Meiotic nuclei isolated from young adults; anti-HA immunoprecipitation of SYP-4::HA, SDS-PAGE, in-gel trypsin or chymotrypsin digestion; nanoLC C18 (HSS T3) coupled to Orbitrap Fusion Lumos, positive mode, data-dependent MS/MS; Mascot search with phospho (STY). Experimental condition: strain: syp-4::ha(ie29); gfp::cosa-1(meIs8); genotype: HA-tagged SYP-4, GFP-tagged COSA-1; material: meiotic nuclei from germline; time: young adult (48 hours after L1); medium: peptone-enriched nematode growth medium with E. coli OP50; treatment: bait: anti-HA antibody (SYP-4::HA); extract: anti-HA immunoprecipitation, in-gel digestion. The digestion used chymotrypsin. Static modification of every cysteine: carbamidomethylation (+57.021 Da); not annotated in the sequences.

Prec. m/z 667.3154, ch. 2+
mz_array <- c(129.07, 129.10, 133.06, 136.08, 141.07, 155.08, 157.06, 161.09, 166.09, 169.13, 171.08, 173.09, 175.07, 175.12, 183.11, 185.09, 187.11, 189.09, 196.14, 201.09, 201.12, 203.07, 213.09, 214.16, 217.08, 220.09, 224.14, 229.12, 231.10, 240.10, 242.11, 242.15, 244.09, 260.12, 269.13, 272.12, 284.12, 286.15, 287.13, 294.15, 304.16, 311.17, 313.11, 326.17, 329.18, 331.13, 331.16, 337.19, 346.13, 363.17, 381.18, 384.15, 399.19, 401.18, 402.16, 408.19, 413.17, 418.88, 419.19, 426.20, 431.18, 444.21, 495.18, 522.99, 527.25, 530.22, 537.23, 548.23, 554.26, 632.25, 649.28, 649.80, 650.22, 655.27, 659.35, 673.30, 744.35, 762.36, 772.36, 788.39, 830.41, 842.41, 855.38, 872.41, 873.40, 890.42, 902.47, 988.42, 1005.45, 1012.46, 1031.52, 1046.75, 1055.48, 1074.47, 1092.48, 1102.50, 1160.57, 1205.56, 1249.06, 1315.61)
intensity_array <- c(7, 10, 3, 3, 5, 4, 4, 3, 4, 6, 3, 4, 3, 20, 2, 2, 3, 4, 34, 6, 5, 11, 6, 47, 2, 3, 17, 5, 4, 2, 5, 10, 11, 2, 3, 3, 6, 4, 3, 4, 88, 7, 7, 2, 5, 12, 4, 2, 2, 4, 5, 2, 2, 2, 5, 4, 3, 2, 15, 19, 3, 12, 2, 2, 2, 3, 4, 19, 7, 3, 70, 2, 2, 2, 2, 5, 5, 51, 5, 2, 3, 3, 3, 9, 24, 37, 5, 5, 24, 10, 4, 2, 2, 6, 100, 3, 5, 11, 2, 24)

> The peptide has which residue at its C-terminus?
Arginine, written R.

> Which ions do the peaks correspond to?
int(SD-CO) (175.07), y1 (175.12), int(LS-H2O) (183.11), int(LS) (201.12), int(SD) (203.07), int(TE-H2O) (213.09), a2 (214.16), b2-H2O (224.14), int(TE) (231.10), b2 (242.15), int(DQ) (244.09), y2-H2O (286.15), y2-NH3 (287.13), y2 (304.16), b3-H2O (311.17), int(SDQ-H2O) (313.11), b3 (329.18), int(SDQ) (331.13), int(TED) (346.13), y3-H2O (401.18), y3-NH3 (402.16), y3 (419.19), b4-H2O (426.20), b4 (444.21), y4-H2O (530.22), y4 (548.23), b5-H2O (554.26), y5-NH3 (632.25), y5 (649.28), y6-H2O (744.35), y6 (762.36), y7-H2O (872.41), y7-NH3 (873.40), y7 (890.42), y8-NH3 (988.42), y8 (1005.45), b9-H2O (1012.46), y9-H2O (1074.47), y9 (1092.48), y10 (1205.56)

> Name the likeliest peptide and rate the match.
QLSDQLTEDER - confident, 99%

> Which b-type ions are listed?
b2, b3 and b4.